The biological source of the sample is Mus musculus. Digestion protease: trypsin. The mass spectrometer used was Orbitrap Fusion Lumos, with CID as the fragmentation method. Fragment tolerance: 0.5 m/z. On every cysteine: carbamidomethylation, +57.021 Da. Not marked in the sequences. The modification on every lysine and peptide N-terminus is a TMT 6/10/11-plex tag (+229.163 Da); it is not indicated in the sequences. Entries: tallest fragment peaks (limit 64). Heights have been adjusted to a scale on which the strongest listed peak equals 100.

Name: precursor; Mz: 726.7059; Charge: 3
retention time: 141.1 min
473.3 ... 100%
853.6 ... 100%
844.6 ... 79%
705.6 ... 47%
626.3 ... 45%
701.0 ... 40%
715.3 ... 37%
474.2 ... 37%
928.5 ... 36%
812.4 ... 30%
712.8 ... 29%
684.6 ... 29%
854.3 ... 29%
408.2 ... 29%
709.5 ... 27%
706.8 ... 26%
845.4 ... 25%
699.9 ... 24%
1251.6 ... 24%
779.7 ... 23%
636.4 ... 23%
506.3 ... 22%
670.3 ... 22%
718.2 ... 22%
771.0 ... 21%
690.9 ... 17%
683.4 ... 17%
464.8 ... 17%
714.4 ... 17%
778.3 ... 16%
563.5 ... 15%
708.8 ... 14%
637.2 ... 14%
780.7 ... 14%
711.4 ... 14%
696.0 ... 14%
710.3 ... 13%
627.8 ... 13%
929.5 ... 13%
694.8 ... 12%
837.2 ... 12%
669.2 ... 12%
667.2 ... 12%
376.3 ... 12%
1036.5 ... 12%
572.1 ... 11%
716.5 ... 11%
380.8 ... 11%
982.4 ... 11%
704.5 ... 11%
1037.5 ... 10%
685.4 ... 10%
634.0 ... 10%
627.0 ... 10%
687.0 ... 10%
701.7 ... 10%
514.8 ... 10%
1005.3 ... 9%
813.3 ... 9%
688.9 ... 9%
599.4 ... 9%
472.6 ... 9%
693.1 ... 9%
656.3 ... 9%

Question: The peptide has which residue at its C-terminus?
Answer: K (lysine).

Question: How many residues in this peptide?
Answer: 15 residues in total.

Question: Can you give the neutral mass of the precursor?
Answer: (m/z − 1.00728) × 3 = 2177.096 Da.

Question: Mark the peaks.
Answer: y1 +K = 376.3 | y2 +P = 473.3 | y5 +GTM[Oxidation] = 778.3 | y7 +EE = 1036.5 | y9++ +TI = 626.3 | y10++ +D = 683.4 | b6 = 928.5 | b6++ = 464.8 | b8++ +TI = 572.1 | b9++ +E = 636.4 | b10++ +E = 701.0 | b12++ +GT = 779.7 | b13++ +M[Oxidation] = 853.6 | b7-H2O++ = 506.3 | b12-H2O++ = 771.0 | b6 isotope = 929.5

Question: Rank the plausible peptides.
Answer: LMHMADTIEEGTM[Oxidation]PK
Est. probability: 99%
Other candidates: n/a